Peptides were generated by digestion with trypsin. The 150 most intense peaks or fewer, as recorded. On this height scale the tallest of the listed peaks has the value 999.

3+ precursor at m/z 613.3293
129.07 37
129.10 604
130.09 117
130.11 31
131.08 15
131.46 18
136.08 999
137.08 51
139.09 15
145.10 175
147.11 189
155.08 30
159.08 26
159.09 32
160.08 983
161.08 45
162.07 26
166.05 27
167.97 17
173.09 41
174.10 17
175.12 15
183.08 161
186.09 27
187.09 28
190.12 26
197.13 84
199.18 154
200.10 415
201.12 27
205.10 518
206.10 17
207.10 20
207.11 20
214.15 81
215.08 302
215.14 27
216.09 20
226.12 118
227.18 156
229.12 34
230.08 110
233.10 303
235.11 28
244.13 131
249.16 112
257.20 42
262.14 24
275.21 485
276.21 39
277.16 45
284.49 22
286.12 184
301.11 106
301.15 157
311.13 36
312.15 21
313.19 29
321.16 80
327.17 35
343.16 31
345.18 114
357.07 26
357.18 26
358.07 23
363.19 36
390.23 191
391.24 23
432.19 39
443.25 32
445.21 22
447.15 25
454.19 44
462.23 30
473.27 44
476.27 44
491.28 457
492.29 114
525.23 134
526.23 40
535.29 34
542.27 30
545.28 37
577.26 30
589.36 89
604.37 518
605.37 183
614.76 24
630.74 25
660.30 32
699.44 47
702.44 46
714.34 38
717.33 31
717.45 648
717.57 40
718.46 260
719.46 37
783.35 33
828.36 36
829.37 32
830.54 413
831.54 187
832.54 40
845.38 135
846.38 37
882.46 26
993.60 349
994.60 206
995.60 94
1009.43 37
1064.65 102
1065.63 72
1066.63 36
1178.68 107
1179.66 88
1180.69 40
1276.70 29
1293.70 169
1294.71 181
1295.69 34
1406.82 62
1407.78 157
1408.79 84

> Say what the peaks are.
- y1-H2O, 129.10
- y1-NH3, 130.09
- y1-H2O iso1, 130.11
- imm Y, 136.08
- imm Y iso1, 137.08
- int(TA-CO), 145.10
- y1, 147.11
- int(TA-H2O), 155.08
- int(TA), 173.09
- int(NA), 186.09
- int(LT-H2O), 197.13
- int(IL-CO), 199.18
- int(AQ), 200.10
- int(LD-CO), 201.12
- a2, 205.10
- a2 iso1, 206.10
- int(AY-CO), 207.11
- b2-H2O, 215.08
- int(LT), 215.14
- b2-H2O iso1, 216.09
- int(IL), 227.18
- int(LD), 229.12
- int(DN), 230.08
- b2, 233.10
- int(AY), 235.11
- int(DK), 244.13
- int(YI-CO), 249.16
- y2-H2O, 257.20
- y2, 275.21
- y2 iso1, 276.21
- int(YI), 277.16
- b3-H2O, 286.12
- int(DNA), 301.11
- int(TAQ), 301.15
- int(AQL), 313.19
- int(TDK-H2O), 327.17
- int(LDN), 343.16
- int(TDK), 345.18
- int(QLD), 357.18
- y3, 390.23
- y3 iso1, 391.24
- b4, 432.19
- int(LLTD), 443.25
- y4-H2O, 473.27
- y4, 491.28
- y4 iso1, 492.29
- b5, 545.28
- y5, 604.37
- y5 iso1, 605.37
- b6, 660.30
- y6-H2O, 699.44
- y6, 717.45
- y6 iso1, 718.46
- y6 iso2, 719.46
- b8-NH3, 828.36
- b8-NH3 iso1, 829.37
- y7, 830.54
- y7 iso1, 831.54
- y7 iso2, 832.54
- b8, 845.38
- b8 iso1, 846.38
- y8, 993.60
- y8 iso1, 994.60
- y8 iso2, 995.60
- y9, 1064.65
- y10, 1178.68
- y11, 1293.70
- y11 iso1, 1294.71

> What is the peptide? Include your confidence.
MTAQLDNAYILLTDKK (99%)

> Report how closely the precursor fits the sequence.
The calculated value is m/z 613.3291, and the resulting error is +0.3 ppm.